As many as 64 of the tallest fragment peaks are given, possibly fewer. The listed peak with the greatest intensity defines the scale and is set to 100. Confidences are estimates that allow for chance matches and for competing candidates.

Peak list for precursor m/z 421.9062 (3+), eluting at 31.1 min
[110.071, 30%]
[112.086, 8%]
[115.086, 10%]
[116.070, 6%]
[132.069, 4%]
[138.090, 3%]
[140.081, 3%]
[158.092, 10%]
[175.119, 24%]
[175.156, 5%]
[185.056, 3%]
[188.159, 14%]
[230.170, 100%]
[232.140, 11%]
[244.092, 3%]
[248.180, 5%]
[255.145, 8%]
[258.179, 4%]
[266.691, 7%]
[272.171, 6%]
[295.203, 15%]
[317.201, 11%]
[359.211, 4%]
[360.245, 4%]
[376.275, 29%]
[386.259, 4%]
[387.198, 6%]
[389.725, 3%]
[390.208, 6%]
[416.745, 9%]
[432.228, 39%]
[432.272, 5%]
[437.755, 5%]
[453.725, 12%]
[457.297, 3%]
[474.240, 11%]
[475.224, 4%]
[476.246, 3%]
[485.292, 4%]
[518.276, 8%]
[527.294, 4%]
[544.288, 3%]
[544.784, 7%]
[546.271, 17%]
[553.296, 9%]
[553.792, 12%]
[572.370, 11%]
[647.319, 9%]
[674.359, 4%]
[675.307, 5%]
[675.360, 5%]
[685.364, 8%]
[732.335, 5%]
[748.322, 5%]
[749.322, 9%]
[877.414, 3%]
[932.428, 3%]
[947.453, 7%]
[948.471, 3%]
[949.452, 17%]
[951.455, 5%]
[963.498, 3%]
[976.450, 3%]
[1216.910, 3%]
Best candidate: [TMT6plex]-SDNEGRK[TMT6plex] 99%
Molecular formula: C46[13C]8H92N14[15N]2O18 | Calculated monoisotopic mass: 1262.6985 Da | Error: -1.3 ppm | Share of listed intensity explained: 46% | Protein: Arginine/serine-rich coiled-coil protein 2 (RSRC2, Q7L4I2) | Position in protein: 54-60 | Species: Homo sapiens | Measured neutral mass: 1262.697 Da | Residues the ladder does not order: none
Peak assignments:
[110.071, 30%] n/a
[112.086, 8%] Imm-R-NH3
[115.086, 10%] n/a
[116.070, 6%] n/a
[132.069, 4%] n/a
[138.090, 3%] n/a
[140.081, 3%] n/a
[158.092, 10%] n/a
[175.119, 24%] n/a
[175.156, 5%] n/a
[185.056, 3%] n/a
[188.159, 14%] n/a
[230.170, 100%] cleaved tag
[232.140, 11%] n/a
[244.092, 3%] n/a
[248.180, 5%] n/a
[255.145, 8%] n/a
[258.179, 4%] y2-NH3 2+
[266.691, 7%] y2 2+
[272.171, 6%] n/a
[295.203, 15%] y3 2+
[317.201, 11%] b1
[359.211, 4%] n/a
[360.245, 4%] n/a
[376.275, 29%] y1
[386.259, 4%] n/a
[387.198, 6%] n/a
[389.725, 3%] n/a
[390.208, 6%] n/a
[416.745, 9%] y5 2+
[432.228, 39%] b2
[432.272, 5%] n/a
[437.755, 5%] n/a
[453.725, 12%] n/a
[457.297, 3%] n/a
[474.240, 11%] n/a
[475.224, 4%] n/a
[476.246, 3%] n/a
[485.292, 4%] n/a
[518.276, 8%] a3
[527.294, 4%] n/a
[544.288, 3%] n/a
[544.784, 7%] n/a
[546.271, 17%] b3
[553.296, 9%] n/a
[553.792, 12%] n/a
[572.370, 11%] y3-NH3
[647.319, 9%] a4
[674.359, 4%] n/a
[675.307, 5%] b4
[675.360, 5%] n/a
[685.364, 8%] n/a
[732.335, 5%] b5
[748.322, 5%] n/a
[749.322, 9%] n/a
[877.414, 3%] n/a
[932.428, 3%] n/a
[947.453, 7%] n/a
[948.471, 3%] n/a
[949.452, 17%] n/a
[951.455, 5%] n/a
[963.498, 3%] n/a
[976.450, 3%] n/a
[1216.910, 3%] n/a

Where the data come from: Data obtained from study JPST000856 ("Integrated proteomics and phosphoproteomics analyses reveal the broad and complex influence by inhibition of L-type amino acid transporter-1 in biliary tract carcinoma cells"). The sample was sourced from Homo sapiens. Recorded for this sample: strain: KKU-213; material: biliary tract cancer cells; extract: whole proteome. Enzyme used for proteolysis: trypsin. Spectrometer: Q Exactive.